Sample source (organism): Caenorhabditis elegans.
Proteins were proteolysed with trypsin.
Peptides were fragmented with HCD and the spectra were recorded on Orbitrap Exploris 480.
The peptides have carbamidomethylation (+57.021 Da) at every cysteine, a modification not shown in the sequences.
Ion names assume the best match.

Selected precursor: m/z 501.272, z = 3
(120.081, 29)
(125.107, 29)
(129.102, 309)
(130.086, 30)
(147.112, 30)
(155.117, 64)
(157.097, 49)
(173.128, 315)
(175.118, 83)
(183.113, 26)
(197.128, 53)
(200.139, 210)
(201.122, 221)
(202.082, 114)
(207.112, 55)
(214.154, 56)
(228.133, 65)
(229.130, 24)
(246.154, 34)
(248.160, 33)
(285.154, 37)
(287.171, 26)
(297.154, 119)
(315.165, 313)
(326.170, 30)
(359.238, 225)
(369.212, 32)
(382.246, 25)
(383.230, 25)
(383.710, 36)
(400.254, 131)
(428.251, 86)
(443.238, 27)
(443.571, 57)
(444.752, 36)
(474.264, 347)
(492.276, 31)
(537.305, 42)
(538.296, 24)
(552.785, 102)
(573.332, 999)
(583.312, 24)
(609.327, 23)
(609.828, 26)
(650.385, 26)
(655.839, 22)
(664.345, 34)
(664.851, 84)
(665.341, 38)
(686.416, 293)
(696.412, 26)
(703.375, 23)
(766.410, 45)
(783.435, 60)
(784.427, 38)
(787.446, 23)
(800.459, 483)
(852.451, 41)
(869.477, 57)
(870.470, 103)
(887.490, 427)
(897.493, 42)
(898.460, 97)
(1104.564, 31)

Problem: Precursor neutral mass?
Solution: The calculation (m/z − 1.00728) × 3 returns 1500.794 Da.

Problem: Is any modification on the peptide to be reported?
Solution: None.

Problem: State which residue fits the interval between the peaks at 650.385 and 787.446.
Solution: Peak-to-peak difference 137.061; matches histidine (H), residue mass 137.059.

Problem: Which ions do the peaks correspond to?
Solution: 120.081 imm F, 129.102 a2+, 130.086 y1-NH3+, 147.112 y1+, 157.097 b2+, 248.160 y2+, 285.154 b3+, 444.752 y8++, 537.305 y5+, 552.785 y10++, 609.327 y11++, 609.828 y11++ iso1, 650.385 y6+, 664.345 y12-H2O++, 787.446 y7+, 1104.564 y10+

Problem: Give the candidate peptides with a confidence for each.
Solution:
1. GVQLTDTHLFAATK	0.99

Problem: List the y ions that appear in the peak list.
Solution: y1, y2, y5, y6, y7, y8, y10 and y11.

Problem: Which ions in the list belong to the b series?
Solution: b2 and b3.

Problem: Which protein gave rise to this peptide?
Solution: NudC domain-containing protein 1 (C44E4.5, A6PVA1), residues 515 to 528.